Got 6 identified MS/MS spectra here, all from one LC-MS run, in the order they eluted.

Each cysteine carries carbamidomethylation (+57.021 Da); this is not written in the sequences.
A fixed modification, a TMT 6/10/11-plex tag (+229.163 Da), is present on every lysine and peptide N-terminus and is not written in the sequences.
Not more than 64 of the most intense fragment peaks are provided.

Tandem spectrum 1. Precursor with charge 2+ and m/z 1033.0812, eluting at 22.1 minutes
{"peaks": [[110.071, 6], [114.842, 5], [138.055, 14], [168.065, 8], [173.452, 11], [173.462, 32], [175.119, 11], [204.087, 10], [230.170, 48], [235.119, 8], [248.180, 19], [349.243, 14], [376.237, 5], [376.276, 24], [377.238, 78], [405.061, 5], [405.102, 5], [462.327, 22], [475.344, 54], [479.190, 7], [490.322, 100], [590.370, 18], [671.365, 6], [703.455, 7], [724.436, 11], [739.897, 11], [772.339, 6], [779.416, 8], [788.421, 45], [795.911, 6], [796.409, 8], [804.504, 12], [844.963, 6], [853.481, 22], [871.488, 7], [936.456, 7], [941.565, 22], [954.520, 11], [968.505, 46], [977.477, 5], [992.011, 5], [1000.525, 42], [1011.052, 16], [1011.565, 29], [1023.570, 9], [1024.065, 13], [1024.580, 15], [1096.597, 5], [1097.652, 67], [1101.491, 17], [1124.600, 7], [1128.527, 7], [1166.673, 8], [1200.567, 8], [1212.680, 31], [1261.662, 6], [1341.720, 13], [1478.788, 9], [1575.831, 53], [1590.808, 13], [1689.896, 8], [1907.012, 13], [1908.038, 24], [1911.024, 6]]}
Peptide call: FIPHEN[Deamidated]GVHTIDVK
Probability correct: 99%
Mods: deamidation on N6
Bond coverage: 12 of 13
Protein: Filamin-B (FLNB, O75369)
Species: Homo sapiens
Residues whose order the peaks leave open: G7-V8
Fragment matches: 110.07 is Imm-H | 230.17 is tag ion | 235.12 is PH internal | 349.24 is a1 | 376.28 is y1 | 377.24 is b1 | 462.33 is a2 | 475.34 is y2 | 479.19 is PHEN[Deamidated] internal | 490.32 is b2 | 590.37 is y3 | 671.37 is y10^2 | 703.46 is y4 | 724.44 is b4 | 739.90 is y11^2 | 779.42 is y12-H2O^2 | 788.42 is y12^2 | 795.91 is b12^2 | 796.41 is b12^2 isotope | 804.50 is y5 | 844.96 is y13^2 | 853.48 is b5 | 941.57 is y6 | 968.51 is b6 | 1024.07 is prec-H2O^2 | 1096.60 is a8 | 1097.65 is y8 | 1124.60 is b8 | 1212.68 is y9 | 1261.66 is b9 | 1341.72 is y10 | 1478.79 is y11 | 1575.83 is y12 | 1590.81 is b12 | 1689.90 is b13

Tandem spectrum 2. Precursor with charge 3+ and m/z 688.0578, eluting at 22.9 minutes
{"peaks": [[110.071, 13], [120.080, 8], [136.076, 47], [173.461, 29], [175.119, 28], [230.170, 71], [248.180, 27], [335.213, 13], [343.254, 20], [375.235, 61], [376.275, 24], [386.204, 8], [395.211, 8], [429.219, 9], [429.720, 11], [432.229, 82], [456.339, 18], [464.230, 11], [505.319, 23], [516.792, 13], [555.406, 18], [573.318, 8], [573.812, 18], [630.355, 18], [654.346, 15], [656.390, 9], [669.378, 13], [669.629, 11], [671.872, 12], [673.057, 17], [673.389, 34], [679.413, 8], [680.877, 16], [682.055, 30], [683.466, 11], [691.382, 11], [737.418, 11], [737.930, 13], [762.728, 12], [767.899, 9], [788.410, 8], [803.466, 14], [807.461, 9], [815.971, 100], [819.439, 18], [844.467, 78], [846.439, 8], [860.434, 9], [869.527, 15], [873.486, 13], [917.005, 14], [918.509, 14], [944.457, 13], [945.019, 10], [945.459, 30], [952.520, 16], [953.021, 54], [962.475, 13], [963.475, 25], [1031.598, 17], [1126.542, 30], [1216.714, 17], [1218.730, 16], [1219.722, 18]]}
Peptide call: SN[Deamidated]NKENITIVDISR
Probability correct: 95%
Mods: deamidation on N2
Bond coverage: 9 of 13
Protein: Transmembrane protein 126A (TMEM126A, Q9H061)
Species: Homo sapiens
Residues whose order the peaks leave open: N3-E5, V10-D11, I12-S13
Fragment matches: 175.12 is y1 | 230.17 is tag ion | 375.24 is y3 | 432.23 is b2 | 516.79 is b5^2 | 573.81 is b6^2 | 630.36 is b7^2 | 671.87 is b8-H2O^2 | 680.88 is b8^2 | 682.06 is prec-H2O^3 | 737.42 is b9^2 | 803.47 is y7 | 807.46 is y12-NH3^2 | 815.97 is y12^2 | 844.47 is b11^2 | 873.49 is y13^2

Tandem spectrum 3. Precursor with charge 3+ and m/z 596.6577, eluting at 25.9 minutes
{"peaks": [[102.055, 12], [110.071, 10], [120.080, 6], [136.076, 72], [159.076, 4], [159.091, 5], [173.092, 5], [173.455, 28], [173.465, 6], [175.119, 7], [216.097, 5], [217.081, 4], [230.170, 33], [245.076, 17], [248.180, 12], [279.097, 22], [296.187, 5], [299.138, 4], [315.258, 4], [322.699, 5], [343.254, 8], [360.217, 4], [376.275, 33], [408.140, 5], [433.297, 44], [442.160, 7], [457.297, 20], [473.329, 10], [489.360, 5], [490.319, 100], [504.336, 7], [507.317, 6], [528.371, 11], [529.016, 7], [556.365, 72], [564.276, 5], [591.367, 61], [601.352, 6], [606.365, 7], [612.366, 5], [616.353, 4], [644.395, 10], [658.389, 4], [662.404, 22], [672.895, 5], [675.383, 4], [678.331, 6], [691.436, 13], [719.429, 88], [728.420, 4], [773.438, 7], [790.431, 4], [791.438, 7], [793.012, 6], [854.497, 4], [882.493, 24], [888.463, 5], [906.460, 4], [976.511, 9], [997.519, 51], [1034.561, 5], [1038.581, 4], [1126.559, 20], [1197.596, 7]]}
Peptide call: INVYYN[Deamidated]EATGGK
Probability correct: 99%
Mods: deamidation on N6
Bond coverage: 11 of 11
Protein: Tubulin beta-4B chain (TUBB4B, P68371)
Species: Homo sapiens
Residues whose order the peaks leave open: none
Fragment matches: 102.06 is Imm-E | 136.08 is Imm-Y | 159.08 is TG internal | 173.09 is AT internal | 216.10 is TGG internal | 217.08 is N[Deamidated]E-CO internal | 230.17 is tag ion | 245.08 is N[Deamidated]E internal | 279.10 is YN[Deamidated] internal | 296.19 is y4^2 | 315.26 is a1 | 322.70 is y5-H2O^2 | 343.25 is b1 | 376.28 is y1 | 408.14 is YN[Deamidated]E internal | 433.30 is y2 | 442.16 is YYN[Deamidated] internal | 457.30 is b2 | 490.32 is y3 | 528.37 is a3 | 556.37 is b3 | 591.37 is y4 | 644.40 is y5-H2O | 662.40 is y5 | 691.44 is a4 | 719.43 is b4 | 773.44 is y6-H2O | 791.44 is y6 | 854.50 is a5 | 882.49 is b5 | 888.46 is y7-H2O | 997.52 is b6 | 1126.56 is b7 | 1197.60 is b8

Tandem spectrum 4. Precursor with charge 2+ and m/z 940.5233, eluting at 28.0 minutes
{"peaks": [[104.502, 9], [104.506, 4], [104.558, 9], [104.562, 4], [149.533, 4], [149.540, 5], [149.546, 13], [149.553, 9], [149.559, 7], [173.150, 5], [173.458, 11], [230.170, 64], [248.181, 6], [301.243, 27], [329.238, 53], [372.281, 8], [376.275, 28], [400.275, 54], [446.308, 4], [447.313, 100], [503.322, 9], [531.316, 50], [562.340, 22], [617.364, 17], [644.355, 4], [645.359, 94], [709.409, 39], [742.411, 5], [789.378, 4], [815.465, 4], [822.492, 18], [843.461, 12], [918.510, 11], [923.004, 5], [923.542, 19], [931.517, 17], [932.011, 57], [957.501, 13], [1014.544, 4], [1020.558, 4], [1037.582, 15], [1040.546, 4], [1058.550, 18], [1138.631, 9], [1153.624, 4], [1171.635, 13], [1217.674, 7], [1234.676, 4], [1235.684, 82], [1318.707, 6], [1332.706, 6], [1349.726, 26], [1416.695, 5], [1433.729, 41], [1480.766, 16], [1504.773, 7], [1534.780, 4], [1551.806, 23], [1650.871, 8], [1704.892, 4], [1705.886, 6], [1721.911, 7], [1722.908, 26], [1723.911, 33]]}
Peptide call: VAMNPTNTIFDAK
Probability correct: 99%
Mods: only the fixed ones
Bond coverage: 12 of 12
Protein: Heat shock-related 70 kDa protein 2 (HSPA2, P54652)
Species: Homo sapiens
Residues whose order the peaks leave open: none
Fragment matches: 230.17 is tag ion | 301.24 is a1 | 329.24 is b1 | 372.28 is a2 | 376.28 is y1 | 400.28 is b2 | 447.31 is y2 | 503.32 is a3 | 531.32 is b3 | 562.34 is y3 | 617.36 is a4 | 645.36 is b4 | 709.41 is y4 | 742.41 is b5 | 815.47 is a6 | 822.49 is y5 | 843.46 is b6 | 923.54 is y6 | 931.52 is prec-H2O^2 | 932.01 is prec-NH3^2 | 957.50 is b7 | 1020.56 is y7-NH3 | 1037.58 is y7 | 1040.55 is b8-H2O | 1058.55 is b8 | 1138.63 is y8 | 1153.62 is b9-H2O | 1171.64 is b9 | 1217.67 is y9-H2O | 1235.68 is y9 | 1318.71 is b10 | 1332.71 is y10-NH3 | 1349.73 is y10 | 1416.70 is b11-NH3 | 1433.73 is b11 | 1480.77 is y11 | 1504.77 is b12 | 1534.78 is y12-NH3 | 1551.81 is y12

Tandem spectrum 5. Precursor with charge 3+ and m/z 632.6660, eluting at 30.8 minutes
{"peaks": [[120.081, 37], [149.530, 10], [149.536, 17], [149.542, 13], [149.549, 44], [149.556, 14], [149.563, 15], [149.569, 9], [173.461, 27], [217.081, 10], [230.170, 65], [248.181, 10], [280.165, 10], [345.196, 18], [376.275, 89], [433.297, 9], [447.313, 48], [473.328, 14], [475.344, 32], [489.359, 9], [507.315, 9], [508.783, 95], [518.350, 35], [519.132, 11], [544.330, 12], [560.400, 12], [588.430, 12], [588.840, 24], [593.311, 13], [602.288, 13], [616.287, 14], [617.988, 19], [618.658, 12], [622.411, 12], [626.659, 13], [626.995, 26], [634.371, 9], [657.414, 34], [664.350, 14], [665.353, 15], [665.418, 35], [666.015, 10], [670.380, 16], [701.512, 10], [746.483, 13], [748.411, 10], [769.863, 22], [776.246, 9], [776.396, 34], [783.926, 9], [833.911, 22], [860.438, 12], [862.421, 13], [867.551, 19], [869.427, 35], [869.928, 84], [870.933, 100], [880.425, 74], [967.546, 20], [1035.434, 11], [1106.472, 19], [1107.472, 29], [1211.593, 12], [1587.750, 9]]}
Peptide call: DFTATDLSEFAAK and a sodium ion in place of a proton (+21.982 Da), position not fixed by the fragments
Probability correct: 90%
Protein: 3-ketoacyl-CoA thiolase, mitochondrial (ACAA2, P42765)
Species: Homo sapiens
Fragment matches: 120.08 is Imm-F | 230.17 is tag ion | 345.20 is b1 | 376.28 is y1 | 447.31 is y2 | 508.78 is y7^2 | 518.35 is y3 | 593.31 is b3 | 626.66 is prec-H2O^3 | 627.00 is prec-H2O^3 isotope | 664.35 is b4 | 665.42 is y4 | 776.40 is y12^2 | 862.42 is b6-H2O | 880.43 is b6

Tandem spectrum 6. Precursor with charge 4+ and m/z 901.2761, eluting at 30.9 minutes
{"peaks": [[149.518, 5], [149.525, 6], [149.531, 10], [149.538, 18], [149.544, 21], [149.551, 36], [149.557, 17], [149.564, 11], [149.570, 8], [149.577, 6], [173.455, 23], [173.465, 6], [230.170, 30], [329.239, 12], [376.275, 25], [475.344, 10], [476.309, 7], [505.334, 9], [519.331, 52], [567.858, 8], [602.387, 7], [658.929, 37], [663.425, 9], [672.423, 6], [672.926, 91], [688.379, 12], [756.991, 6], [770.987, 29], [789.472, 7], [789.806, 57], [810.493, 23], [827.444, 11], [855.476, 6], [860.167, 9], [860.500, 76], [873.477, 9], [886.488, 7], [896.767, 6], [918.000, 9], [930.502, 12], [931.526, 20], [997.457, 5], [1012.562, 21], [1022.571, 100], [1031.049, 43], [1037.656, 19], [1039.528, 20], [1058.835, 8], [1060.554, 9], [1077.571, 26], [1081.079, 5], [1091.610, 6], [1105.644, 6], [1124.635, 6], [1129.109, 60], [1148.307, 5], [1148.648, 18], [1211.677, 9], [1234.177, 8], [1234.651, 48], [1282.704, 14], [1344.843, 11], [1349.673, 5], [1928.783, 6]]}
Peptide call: VFGFKPPIPVPEQKDPDPDFSTVK isolated at M+1
Probability correct: 90%
Mods: only the fixed ones
Bond coverage: 14 of 23
Protein: Glucose 1,6-bisphosphate synthase (PGM2L1, Q6PCE3)
Species: Homo sapiens
Residues whose order the peaks leave open: G3-K5, P7-I8, P9-V10, P11-E12, Q13-K14, P16-D17, P18-D19, S21-T22
Fragment matches: 230.17 is tag ion | 329.24 is b1 | 376.28 is y1 | 475.34 is y2 | 476.31 is b2 | 505.33 is a3 | 519.33 is b5^2 | 567.86 is b6^2 | 602.39 is FKP internal | 663.43 is y4 | 672.93 is b8^2 | 770.99 is b10^2 | 789.81 is b15^3 | 810.49 is y5 | 827.44 is PEQKD internal | 855.48 is y19^3 | 860.50 is b17^3 | 896.77 is prec-NH3^4 | 918.00 is y12^2 | 1022.57 is y7 | 1031.05 is y14^2 | 1037.66 is b5 | 1091.61 is y23^3 | 1129.11 is y16^2 | 1234.18 is y18^2 | 1234.65 is y9 | 1282.70 is y19^2 | 1344.84 is b8 | 1349.67 is y10

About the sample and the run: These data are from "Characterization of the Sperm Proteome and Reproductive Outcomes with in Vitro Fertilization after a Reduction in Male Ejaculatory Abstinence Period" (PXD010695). The sample analysed here came from Homo sapiens. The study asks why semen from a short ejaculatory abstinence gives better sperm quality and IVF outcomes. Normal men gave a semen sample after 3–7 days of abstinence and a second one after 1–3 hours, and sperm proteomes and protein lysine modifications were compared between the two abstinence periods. Conditions of this sample: material: sperm from semen; clinical group: normal. The proteins had been digested by trypsin. Instrument: Orbitrap Fusion; fragmentation: HCD.